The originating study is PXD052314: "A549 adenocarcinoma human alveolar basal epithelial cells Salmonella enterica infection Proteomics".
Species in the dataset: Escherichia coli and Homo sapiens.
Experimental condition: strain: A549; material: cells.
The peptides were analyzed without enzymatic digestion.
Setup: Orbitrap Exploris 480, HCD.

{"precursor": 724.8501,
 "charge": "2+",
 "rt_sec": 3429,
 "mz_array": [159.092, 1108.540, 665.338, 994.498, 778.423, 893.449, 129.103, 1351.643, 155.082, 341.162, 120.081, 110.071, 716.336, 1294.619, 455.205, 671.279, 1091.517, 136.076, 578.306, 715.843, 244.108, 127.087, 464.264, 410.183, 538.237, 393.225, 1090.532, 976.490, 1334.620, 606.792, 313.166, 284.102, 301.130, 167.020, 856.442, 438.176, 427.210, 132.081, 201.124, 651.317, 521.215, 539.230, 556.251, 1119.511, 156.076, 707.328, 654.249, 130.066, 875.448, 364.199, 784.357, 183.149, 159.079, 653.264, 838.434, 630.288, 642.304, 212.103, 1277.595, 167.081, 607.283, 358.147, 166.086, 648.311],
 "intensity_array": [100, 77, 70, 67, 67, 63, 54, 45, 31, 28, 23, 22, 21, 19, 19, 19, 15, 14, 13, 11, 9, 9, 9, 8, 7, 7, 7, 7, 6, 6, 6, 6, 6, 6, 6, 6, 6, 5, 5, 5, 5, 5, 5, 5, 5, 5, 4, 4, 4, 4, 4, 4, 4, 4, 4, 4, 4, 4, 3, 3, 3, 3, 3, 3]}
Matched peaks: y1 at 166.086 | y3 at 393.225 | y4 at 464.264 | y5 at 578.306 | y6 at 665.338 | y7 at 778.423 | y8 at 893.449 | y9 at 994.498 | y10 at 1108.540 | y11 at 1294.619 | y12 at 1351.643 | b2 at 155.082 | b3 at 341.162 | b4 at 455.205 | b5 at 556.251 | b6 at 671.279 | b7 at 784.357 | b11++ at 606.792 | y6-NH3 at 648.311 | y9-H2O at 976.490 | y10-H2O at 1090.532 | y10-NH3 at 1091.517 | y11-NH3 at 1277.595 | y12-NH3 at 1334.620 | b4-NH3 at 438.176 | b5-H2O at 538.237 | b5-NH3 at 539.230 | b6-H2O at 653.264 | b6-NH3 at 654.249 | a2 at 127.087 | a3 at 313.166 | a4 at 427.210 | precursor-H2O++ at 715.843 | precursor-NH3++ at 716.336 | IS internal at 201.124 | GW internal at 244.108 | WN internal at 301.130 | imm(F) at 120.081 | imm(W) at 159.092
Top candidate: PGWNTDISNARAF (0.99)
Elemental formula: C64H93N19O20
Monoisotopic mass: 1447.6844 Da
Mass error: +0.8 ppm
Share of listed intensity explained: 81%
Bond coverage: 12 of 12
Protein: Adenylosuccinate synthetase isozyme 2 (ADSS2, P30520)
Protein positions: 406-418
Organism: Homo sapiens
Order not shown by the fragments: none